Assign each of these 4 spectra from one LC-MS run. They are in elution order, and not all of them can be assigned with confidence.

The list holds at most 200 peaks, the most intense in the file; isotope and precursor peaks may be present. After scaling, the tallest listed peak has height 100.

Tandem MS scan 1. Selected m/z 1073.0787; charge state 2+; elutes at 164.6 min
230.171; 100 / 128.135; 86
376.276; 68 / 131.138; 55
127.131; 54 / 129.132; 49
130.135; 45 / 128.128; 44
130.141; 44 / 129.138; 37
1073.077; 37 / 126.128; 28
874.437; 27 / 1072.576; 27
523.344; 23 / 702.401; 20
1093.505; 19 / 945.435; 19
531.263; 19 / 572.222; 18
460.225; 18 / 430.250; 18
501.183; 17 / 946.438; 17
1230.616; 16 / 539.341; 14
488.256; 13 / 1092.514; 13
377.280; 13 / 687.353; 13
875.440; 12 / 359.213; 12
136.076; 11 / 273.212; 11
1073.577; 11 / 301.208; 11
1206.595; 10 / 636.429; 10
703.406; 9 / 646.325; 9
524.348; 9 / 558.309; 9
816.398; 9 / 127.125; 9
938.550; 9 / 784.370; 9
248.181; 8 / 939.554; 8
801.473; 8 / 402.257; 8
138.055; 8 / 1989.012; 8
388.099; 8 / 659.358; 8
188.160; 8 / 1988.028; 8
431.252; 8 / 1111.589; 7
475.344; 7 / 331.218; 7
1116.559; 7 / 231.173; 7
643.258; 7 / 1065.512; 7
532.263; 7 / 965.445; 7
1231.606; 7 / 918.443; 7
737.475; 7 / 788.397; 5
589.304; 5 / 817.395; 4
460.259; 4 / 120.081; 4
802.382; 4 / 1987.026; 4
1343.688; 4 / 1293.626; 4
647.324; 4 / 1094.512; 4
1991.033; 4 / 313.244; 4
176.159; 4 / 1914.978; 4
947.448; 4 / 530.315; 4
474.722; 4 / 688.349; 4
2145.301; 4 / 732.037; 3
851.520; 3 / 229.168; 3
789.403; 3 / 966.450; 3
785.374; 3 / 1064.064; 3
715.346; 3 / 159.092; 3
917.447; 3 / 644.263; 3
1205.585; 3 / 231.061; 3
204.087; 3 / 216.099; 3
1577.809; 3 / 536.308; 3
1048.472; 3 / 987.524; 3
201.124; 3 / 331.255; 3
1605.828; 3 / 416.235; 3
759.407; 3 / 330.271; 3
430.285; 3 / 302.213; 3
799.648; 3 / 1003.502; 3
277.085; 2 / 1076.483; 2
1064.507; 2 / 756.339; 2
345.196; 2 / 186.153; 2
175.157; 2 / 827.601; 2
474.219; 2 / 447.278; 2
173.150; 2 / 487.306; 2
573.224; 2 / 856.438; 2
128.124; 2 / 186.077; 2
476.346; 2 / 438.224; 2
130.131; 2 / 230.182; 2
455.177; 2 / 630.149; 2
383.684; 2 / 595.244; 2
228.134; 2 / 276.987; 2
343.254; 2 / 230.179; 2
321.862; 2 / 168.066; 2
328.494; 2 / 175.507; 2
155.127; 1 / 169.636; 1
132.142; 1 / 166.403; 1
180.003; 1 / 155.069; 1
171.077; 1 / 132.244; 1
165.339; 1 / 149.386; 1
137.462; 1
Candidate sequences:
1) [+229.1629]-EETGIDLENIVYYK[+229.1629] picked at isotope +1: 99%
Chemical formula: C92[13C]8H156N18[15N]2O31
Bonds covered: 13 of 13
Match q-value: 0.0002
Observed mass: 2144.143 Da (M+1 peak)
Order taken from the database: none
Fragment annotation: reporter 126.128 | reporter 127.125 | reporter 127.131 | reporter 128.124 | reporter 128.128 | reporter 128.135 | reporter 129.132 | reporter 129.138 | reporter 130.131 | reporter 130.135 | reporter 130.141 | reporter 131.138 | reporter 13C 132.142 | immonium Y 136.076 | tag ion 230.171 | a1+ 331.218 | b1+ 359.213 | y1+ 376.276 | y1+ 13C 377.280 | a2+ 460.259 | b2+ 488.256 | y2+ 539.341 | b3+ 589.304 | b4+ 646.325 | b4+ 13C 647.324 | y3+ 702.401 | y3+ 13C 703.406 | b5+ 759.407 | y4+ 801.473 | b6+ 874.437 | b6+ 13C 875.440 | b7+ 987.524 | parent-NH3++ 1064.064 | parent++ 1072.576 | parent++ 13C 1073.077 | parent++ 13C2 1073.577 | b8+ 1116.559 | b9+ 1230.616 | b10+ 1343.688 | b12+ 1605.828

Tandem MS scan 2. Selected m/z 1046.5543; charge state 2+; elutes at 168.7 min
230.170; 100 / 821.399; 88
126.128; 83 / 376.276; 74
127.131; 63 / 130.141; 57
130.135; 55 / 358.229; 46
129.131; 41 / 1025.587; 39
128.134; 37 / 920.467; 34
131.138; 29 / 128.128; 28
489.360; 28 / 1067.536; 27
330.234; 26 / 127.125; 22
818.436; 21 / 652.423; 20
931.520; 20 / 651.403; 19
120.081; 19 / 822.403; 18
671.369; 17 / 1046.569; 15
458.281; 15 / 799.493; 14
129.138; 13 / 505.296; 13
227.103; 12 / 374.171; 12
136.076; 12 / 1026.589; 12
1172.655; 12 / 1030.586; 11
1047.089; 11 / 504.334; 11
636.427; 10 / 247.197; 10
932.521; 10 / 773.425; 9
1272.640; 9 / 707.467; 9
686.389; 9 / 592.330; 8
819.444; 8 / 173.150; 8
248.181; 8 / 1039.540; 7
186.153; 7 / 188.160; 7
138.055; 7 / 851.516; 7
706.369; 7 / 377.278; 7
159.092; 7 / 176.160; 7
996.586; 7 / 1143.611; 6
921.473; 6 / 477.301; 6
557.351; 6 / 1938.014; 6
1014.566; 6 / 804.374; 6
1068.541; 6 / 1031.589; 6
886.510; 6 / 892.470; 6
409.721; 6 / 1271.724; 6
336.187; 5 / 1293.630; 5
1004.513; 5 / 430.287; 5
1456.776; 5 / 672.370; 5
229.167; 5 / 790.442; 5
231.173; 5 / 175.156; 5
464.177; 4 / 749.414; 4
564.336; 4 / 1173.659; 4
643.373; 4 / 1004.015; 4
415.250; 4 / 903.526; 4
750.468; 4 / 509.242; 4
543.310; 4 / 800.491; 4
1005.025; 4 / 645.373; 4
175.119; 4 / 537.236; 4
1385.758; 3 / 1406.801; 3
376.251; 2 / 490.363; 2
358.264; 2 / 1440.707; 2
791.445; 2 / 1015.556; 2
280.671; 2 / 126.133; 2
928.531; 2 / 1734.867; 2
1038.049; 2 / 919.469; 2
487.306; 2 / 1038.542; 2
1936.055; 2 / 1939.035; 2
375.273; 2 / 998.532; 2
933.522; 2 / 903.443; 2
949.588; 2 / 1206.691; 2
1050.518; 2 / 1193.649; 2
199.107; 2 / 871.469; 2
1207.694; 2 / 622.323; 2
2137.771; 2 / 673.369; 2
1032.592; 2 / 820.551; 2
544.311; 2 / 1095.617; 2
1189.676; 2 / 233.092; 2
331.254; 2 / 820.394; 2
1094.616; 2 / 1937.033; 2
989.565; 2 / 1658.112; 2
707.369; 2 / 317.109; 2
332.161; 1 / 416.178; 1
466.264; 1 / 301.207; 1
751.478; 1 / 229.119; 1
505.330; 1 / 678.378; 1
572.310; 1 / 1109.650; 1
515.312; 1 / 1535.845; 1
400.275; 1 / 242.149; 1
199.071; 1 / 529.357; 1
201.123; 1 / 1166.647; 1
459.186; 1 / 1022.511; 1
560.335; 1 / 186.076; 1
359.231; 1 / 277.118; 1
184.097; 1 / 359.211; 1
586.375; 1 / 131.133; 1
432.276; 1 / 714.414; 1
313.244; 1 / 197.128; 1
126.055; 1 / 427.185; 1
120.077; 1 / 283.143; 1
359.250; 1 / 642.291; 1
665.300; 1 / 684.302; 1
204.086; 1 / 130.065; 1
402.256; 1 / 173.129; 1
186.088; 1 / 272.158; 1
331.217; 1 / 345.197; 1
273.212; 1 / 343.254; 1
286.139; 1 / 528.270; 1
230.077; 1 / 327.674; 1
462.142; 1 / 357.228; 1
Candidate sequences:
1) [+229.1629]-QFSNDVFPEFYLK[+229.1629]: 90%
Chemical formula: C95[13C]8H148N18[15N]2O26
Bonds covered: 12 of 12
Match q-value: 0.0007
Observed mass: 2091.094 Da
Cleavage: one end was not made by the enzyme
Order taken from the database: none
Fragment annotation: immonium F 120.081 | reporter 126.128 | reporter 126.133 | reporter 127.125 | reporter 127.131 | reporter 128.128 | reporter 128.134 | reporter 129.131 | reporter 129.138 | reporter 130.135 | reporter 130.141 | reporter 131.133 | reporter 131.138 | immonium Y 136.076 | internal PE-CO 199.107 | internal PE 227.103 | internal ND 230.077 | tag ion 230.170 | tag ion 13C 231.173 | internal EF 277.118 | internal SND 317.109 | a1+ 330.234 | b1+ 358.229 | y1-H2O+ 358.264 | b1+ 13C 359.231 | y1-NH3+ 359.250 | internal FPE 374.171 | y1+ 376.276 | y1+ 13C 377.278 | internal SNDV 416.178 | internal FSND 464.177 | a2+ 477.301 | y2+ 489.360 | y2+ 13C 490.363 | b2+ 505.296 | internal PEFY 537.236 | a3+ 564.336 | b3+ 592.330 | y3+ 652.423 | a4+ 678.378 | b4+ 706.369 | b4+ 13C 707.369 | y4+ 799.493 | y4+ 13C 800.491 | b5-NH3+ 804.374 | b5+ 821.399 | b5+ 13C 822.403 | a6+ 892.470 | b6-NH3+ 903.443 | b6+ 920.467 | b6+ 13C 921.473 | y5+ 928.531 | y6+ 1025.587 | y6+ 13C 1026.589 | parent-NH3++ 1038.049 | parent-NH3++ 13C 1038.542 | a7+ 1039.540 | b7-NH3+ 1050.518 | b7+ 1067.536 | b7+ 13C 1068.541 | y7+ 1172.655 | y7+ 13C 1173.659 | y8+ 1271.724 | b9+ 1293.630 | b10+ 1440.707

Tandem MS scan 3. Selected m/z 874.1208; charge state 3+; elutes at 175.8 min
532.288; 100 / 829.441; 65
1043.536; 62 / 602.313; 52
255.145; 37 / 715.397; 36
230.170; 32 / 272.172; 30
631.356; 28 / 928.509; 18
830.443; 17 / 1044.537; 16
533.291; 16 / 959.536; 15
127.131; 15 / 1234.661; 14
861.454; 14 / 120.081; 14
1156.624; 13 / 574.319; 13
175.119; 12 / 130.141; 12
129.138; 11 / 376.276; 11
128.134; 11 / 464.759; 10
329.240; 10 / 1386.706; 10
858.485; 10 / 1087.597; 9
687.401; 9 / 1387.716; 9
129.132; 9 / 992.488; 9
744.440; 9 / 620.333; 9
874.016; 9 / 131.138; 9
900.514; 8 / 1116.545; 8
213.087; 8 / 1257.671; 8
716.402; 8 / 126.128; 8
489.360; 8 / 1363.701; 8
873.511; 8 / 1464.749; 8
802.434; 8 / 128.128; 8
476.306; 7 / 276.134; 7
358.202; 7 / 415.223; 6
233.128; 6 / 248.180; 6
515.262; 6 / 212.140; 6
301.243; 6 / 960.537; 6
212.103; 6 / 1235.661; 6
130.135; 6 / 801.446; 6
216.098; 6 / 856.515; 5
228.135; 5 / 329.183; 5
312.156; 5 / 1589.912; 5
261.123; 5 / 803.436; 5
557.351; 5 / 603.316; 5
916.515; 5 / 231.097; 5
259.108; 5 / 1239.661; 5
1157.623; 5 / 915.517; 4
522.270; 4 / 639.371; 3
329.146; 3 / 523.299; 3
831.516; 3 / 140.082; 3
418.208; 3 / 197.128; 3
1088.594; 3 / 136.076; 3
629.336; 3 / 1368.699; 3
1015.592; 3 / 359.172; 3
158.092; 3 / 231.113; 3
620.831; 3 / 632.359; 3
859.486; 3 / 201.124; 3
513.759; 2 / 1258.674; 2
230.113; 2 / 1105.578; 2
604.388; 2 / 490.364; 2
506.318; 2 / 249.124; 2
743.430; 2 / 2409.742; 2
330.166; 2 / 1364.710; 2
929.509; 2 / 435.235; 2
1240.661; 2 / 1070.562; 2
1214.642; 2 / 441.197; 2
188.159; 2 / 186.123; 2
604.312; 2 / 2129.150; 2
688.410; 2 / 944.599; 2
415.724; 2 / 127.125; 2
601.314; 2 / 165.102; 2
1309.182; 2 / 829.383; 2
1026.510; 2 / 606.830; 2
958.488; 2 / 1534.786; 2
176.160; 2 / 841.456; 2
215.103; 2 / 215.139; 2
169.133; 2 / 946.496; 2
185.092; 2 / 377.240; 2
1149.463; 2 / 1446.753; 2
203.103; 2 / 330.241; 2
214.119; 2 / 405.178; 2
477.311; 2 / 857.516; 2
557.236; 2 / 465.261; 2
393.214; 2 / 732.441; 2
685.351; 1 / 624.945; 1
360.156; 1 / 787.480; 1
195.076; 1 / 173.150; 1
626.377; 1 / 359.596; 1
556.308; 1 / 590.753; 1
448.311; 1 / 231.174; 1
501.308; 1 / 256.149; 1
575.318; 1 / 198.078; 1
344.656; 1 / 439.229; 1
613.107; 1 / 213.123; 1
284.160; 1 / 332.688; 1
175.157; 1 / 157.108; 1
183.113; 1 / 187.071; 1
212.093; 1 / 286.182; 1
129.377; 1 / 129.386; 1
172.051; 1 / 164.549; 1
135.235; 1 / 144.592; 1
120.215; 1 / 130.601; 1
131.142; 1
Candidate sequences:
1) [+229.1629]-FD[-18.0106]GALNVDLTEFQTNLVPYPR: 85%
2) anything else: 15%
Chemical formula: C118[13C]4H183N28[15N]O35
Bonds covered: 18 of 20
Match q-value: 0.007
Observed mass: 2619.341 Da
Order taken from the database: D2-A4
Fragment annotation: immonium F 120.081 | reporter 126.128 | reporter 127.125 | reporter 127.131 | reporter 128.128 | reporter 128.134 | reporter 129.132 | reporter 129.138 | reporter 130.135 | reporter 130.141 | reporter 131.138 | reporter 131.142 | immonium Y 136.076 | y1-H2O+ 157.108 | y1-NH3+ 158.092 | internal VP-CO 169.133 | y1+ 175.119 | internal NV-CO 186.123 | internal VP 197.128 | internal TE-CO 203.103 | internal QT-H2O 212.103 | internal TE-H2O 213.087 | internal NV 214.119 | internal VD 215.103 | internal LT 215.139 | internal TN 216.098 | internal LN 228.135 | internal QT 230.113 | tag ion 230.170 | internal TE 231.097 | tag ion 13C 231.174 | internal PY-CO 233.128 | y2-NH3+ 255.145 | y2-NH3+ 13C 256.149 | internal PY 261.123 | y2+ 272.172 | internal FQ 276.134 | internal DLT-H2O 312.156 | internal NVD 329.146 | internal TNL 329.183 | internal DLT 330.166 | b1+ 377.240 | internal EFQ 405.178 | y3-NH3+ 418.208 | y3+ 435.235 | y4-NH3+ 515.262 | y4+ 532.288 | y4+ 13C 533.291 | a4+ 574.319 | a4+ 13C 575.318 | b4+ 602.313 | b4+ 13C 603.316 | y5+ 631.356 | y5+ 13C 632.359 | a5+ 687.401 | a5+ 13C 688.410 | b5+ 715.397 | b5+ 13C 716.402 | y6+ 744.440 | a6+ 801.446 | b6+ 829.441 | b6+ 13C 830.443 | y7-NH3+ 841.456 | y7+ 858.485 | y7+ 13C 859.486 | a7+ 900.514 | b7+ 928.509 | b7+ 13C 929.509 | y8+ 959.536 | y8+ 13C 960.537 | b8-NH3+ 1026.510 | b8+ 1043.536 | b8+ 13C 1044.537 | y9-NH3+ 1070.562 | y9+ 1087.597 | y9+ 13C 1088.594 | b9+ 1156.624 | b9+ 13C 1157.623 | y10+ 1234.661 | y10+ 13C 1235.661 | b10-H2O+ 1239.661 | b10-H2O+ 13C 1240.661 | b10+ 1257.671 | b10+ 13C 1258.674 | y11+ 1363.701 | y11+ 13C 1364.710 | b11-H2O+ 1368.699 | b11+ 1386.706 | b11+ 13C 1387.716 | y12+ 1464.749

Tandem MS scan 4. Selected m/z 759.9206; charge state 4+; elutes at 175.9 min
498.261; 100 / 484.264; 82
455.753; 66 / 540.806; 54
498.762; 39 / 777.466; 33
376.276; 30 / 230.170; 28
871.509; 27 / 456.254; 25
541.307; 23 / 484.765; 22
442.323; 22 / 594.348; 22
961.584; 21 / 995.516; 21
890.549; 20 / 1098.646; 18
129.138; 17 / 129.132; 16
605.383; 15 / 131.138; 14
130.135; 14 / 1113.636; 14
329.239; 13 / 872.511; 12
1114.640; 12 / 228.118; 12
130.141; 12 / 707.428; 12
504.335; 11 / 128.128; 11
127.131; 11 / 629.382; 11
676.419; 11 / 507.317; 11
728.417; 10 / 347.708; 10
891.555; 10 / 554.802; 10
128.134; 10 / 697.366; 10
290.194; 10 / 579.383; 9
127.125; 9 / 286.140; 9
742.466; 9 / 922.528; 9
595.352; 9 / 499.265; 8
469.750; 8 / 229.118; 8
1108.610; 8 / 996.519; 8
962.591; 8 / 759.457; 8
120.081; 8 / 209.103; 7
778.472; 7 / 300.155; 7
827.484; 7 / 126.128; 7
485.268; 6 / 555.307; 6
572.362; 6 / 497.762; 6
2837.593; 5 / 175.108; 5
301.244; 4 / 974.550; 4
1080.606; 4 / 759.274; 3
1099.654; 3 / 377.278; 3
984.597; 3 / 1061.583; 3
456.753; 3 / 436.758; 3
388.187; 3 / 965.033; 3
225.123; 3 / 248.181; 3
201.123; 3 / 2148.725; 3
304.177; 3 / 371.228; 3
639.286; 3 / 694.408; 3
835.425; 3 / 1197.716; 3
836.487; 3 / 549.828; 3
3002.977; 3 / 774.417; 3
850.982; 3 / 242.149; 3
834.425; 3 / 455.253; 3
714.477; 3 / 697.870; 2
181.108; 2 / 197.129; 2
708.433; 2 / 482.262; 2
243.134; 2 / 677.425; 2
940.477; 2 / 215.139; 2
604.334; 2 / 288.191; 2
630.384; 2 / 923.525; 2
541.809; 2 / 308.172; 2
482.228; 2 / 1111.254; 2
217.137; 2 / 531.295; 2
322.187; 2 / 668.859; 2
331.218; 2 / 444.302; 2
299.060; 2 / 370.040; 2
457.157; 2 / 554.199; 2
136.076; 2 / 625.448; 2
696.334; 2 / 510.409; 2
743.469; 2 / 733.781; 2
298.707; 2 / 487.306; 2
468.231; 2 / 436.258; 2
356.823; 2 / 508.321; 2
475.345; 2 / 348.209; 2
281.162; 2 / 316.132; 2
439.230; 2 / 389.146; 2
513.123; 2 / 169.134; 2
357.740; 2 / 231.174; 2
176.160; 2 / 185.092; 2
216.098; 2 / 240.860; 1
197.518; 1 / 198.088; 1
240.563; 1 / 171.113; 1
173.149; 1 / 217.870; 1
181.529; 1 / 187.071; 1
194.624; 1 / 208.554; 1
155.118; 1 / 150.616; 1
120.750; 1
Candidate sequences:
1) [+229.1629]-VIHDN[-17.0265]FGIVEGLMTTVHAITATQK[+229.1629]: 75%
2) anything else: 25%
Observed mass: 3035.653 Da
Fragment annotation: immonium F 120.081 | reporter 126.128 | reporter 127.125 | reporter 127.131 | reporter 128.128 | reporter 128.134 | reporter 129.132 | reporter 129.138 | reporter 130.135 | reporter 130.141 | reporter 131.138 | internal GI 171.113 | internal HA-CO 181.108 | internal EG 187.071 | internal IT-H2O 197.129 | internal TV 201.123 | internal HA 209.103 | internal IT 215.139 | internal VE 229.118 | tag ion 230.170 | tag ion 13C 231.174 | internal VEG 286.140 | b3++ 290.194 | internal EGL 300.155 | a1+ 301.244 | internal VHA 308.172 | internal HAI 322.187 | b1+ 329.239 | b4++ 347.708 | b4++ 13C 348.209 | y1+ 376.276 | y1+ 13C 377.278 | internal TTVH 439.230 | b2+ 442.323 | b6++ 469.750 | y2-NH3+ 487.306 | b7++ 498.261 | b7++ 13C 498.762 | b7++ 13C2 499.265 | y2+ 504.335 | y8++ 549.828 | b8++ 554.802 | b8++ 13C 555.307 | b3+ 579.383 | b9++ 604.334 | y3+ 605.383 | b10++ 668.859 | y4+ 676.419 | y4+ 13C 677.425 | b4+ 694.408 | b11++ 697.366 | b11++ 13C 697.870 | y5+ 777.466 | y5+ 13C 778.472 | y14++ 850.982 | y6+ 890.549 | y6+ 13C 891.555 | y7+ 961.584 | y7+ 13C 962.591 | y16++ 965.033 | b7+ 995.516 | b7+ 13C 996.519 | y8+ 1098.646 | y8+ 13C 1099.654 | y9+ 1197.716

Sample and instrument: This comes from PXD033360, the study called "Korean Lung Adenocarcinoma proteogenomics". Material from Homo sapiens was analysed. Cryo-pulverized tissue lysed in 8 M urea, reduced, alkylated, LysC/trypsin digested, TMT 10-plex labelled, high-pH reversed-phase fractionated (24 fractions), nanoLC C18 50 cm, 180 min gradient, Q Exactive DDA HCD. Recorded for this sample: material: lung tissue; clinical group: never-smoker lung adenocarcinoma without EGFR or ALK alteration; extract: tryptic peptides, high-pH reversed-phase fraction, global proteome; fraction: 6. Cleavage enzyme: trypsin. Measured on Q Exactive (HCD).